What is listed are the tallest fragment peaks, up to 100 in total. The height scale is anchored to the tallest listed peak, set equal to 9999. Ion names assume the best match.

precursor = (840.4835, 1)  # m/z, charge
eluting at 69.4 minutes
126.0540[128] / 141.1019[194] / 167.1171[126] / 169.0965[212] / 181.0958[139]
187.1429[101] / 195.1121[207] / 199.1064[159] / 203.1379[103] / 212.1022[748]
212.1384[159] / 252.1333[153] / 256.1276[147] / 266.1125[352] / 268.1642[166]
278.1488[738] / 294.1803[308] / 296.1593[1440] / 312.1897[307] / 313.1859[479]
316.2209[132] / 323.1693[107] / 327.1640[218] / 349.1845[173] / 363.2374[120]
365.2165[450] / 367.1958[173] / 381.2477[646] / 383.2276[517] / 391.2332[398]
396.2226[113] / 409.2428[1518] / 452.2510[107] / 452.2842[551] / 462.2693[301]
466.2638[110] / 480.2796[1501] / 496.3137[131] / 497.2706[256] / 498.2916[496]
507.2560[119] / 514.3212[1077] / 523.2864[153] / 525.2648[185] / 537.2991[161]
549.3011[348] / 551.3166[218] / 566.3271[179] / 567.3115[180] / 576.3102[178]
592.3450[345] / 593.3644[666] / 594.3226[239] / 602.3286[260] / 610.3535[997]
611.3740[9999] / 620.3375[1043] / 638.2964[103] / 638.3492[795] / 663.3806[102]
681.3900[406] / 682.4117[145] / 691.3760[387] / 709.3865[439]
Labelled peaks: 203.1379 y2 +AL | 316.2209 y3 +L | 514.3212 y5 +PT | 611.3740 y6 +P | 682.4117 y7 +A | 327.1640 b4 | 525.2648 b6 +PT | 638.3492 b7 +L | 709.3865 b8 +A | 496.3137 y5-H2O | 593.3644 y6-H2O | 507.2560 b6-H2O | 620.3375 b7-H2O | 691.3760 b8-H2O | 497.2706 a6 | 610.3535 a7 | 681.3900 a8 | 141.1019 int. AP-CO | 167.1171 int. PP-CO | 169.0965 int. AP | 181.0958 int. PT-H2O | 195.1121 int. PP | 199.1064 int. PT | 278.1488 int. PPT-H2O | 294.1803 int. PTL-H2O | 296.1593 int. PPT | 312.1897 int. PTL | 367.1958 int. TAPP | 383.2276 int. PTLA | 409.2428 int. PPTL | 480.2796 int. PPTLA
Peptide: GTAPPTLAL
Chance of being right: 99%
PTMs: none; Chemical formula: C38H65N9O12; Calculated monoisotopic mass: 839.4753 Da; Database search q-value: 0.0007

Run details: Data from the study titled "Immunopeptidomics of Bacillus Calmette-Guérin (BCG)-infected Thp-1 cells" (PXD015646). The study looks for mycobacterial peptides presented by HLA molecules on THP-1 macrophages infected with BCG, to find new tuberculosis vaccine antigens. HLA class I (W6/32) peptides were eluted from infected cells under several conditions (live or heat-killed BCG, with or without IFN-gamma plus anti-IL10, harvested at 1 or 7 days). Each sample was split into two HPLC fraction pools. Experimental condition: organism: Homo sapiens infected with Mycobacterium bovis BCG; strain: THP-1; material: macrophage-like cells (PMA-differentiated); treatment: infection with BCG-GFP; extract: HLA class I-bound peptides (W6/32 immunoprecipitation); fraction: pooled odd HPLC fractions. There was no protease digestion in this experiment. Spectra from Orbitrap Fusion Lumos.